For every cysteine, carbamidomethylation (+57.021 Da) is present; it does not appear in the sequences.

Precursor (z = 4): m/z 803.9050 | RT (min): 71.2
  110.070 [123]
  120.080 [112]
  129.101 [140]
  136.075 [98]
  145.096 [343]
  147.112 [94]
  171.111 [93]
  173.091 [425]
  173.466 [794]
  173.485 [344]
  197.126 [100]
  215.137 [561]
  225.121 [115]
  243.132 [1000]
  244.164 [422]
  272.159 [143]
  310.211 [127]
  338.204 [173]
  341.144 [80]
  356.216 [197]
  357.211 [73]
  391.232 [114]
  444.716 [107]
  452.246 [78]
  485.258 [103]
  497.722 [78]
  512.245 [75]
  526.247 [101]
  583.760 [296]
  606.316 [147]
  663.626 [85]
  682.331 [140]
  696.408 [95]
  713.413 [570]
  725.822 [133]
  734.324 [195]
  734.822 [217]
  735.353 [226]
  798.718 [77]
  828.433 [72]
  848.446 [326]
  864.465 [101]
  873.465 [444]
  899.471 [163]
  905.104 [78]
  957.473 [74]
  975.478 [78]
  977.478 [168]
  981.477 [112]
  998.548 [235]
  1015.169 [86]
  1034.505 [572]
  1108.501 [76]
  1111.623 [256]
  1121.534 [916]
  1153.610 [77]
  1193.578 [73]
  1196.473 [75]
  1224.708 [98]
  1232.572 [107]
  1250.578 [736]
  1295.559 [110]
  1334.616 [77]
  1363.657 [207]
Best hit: TAVIDHHNYDVSDPGEHTLIVADPENLLK - very high
Theoretical neutral mass: 3211.5786 Da; Precursor error: +3.8 ppm; Share of listed intensity explained: 47%; Bonds covered: 15 of 28; Neutral mass: 3211.591 Da
Fragment matches: 147.112 = y1, 244.164 = y4 2+, 713.413 = y6, 357.211 = y6 2+, 828.433 = y7, 899.471 = y8, 998.548 = y9, 1111.623 = y10, 1224.708 = y11, 873.465 = y16 2+, 905.104 = y24 3+, 173.091 = b2, 272.159 = b3, 444.716 = b8 2+, 526.247 = b9 2+, 583.760 = b10 2+, 734.324 = b13 2+, 663.626 = b18 3+, 1250.578 = b23 2+, 129.101 = y1-H2O, 864.465 = y16-H2O 2+, 145.096 = a2, 171.111 = int AV, 197.126 = int TL-H2O, 215.137 = int TL, 341.144 = int PEN, 110.070 = immonium H, 136.075 = immonium Y, 734.822 = b13 2+ isotope
Likely also present: ELIESGELENTFPK/2 at m/z 803.40, with 243.132 = b2, 356.216 = b3, 391.232 = y3, 485.258 = b4, 606.316 = y5, 848.446 = y7, 977.478 = y8, 1034.505 = y9, 1121.534 = y10, 1363.657 = y12

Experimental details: The sample comes from Labeo rohita. Recorded for this sample: material: intestine tissue; treatment: vehicle (PBS injection); time: 48 hours post infection. Peptides were produced with trypsin as the protease. The measurements used Orbitrap Fusion as the mass spectrometer and HCD for fragmentation.